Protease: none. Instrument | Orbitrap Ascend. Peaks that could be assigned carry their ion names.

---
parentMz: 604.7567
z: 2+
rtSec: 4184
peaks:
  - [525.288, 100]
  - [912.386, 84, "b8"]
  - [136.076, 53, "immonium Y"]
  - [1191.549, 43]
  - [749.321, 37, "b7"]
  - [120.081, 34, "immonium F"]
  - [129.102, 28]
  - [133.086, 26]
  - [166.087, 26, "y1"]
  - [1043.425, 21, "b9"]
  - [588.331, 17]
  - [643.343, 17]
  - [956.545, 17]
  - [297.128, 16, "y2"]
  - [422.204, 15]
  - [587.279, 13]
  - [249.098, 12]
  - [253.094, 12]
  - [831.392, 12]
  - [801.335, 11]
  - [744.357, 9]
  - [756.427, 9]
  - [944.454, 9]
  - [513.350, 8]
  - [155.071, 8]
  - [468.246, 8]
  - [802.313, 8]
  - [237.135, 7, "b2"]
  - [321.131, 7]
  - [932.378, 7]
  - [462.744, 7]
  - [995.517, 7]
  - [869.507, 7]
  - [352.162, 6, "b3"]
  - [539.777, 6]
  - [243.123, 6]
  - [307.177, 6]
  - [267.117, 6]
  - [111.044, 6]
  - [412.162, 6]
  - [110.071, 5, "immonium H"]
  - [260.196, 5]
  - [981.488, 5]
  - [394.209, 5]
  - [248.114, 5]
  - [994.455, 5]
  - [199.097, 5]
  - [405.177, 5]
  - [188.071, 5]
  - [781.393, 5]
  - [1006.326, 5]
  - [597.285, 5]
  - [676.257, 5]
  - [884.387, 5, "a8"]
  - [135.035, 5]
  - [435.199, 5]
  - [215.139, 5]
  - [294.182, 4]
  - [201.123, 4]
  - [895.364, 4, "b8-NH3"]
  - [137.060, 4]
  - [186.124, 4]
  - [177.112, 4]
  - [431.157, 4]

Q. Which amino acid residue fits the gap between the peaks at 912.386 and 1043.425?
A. Gap: 131.039 | Match: methionine (M) | Residue mass: 131.040

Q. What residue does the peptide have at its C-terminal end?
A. Phenylalanine, i.e. F.

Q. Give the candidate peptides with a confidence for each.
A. VHDPNGEYMF [0.99]

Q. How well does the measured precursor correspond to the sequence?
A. Using the theoretical m/z of 604.7557, one obtains an error of +1.7 ppm.

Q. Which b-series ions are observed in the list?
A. b2, b3, b7, b8 and b9.

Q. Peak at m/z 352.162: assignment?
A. For m/z 352.162, the assignment is b3: the first 3 residues (VHD), charge 1+.

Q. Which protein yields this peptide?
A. Inducible T-cell costimulator (ICOS, Q9Y6W8), residues 173 to 182.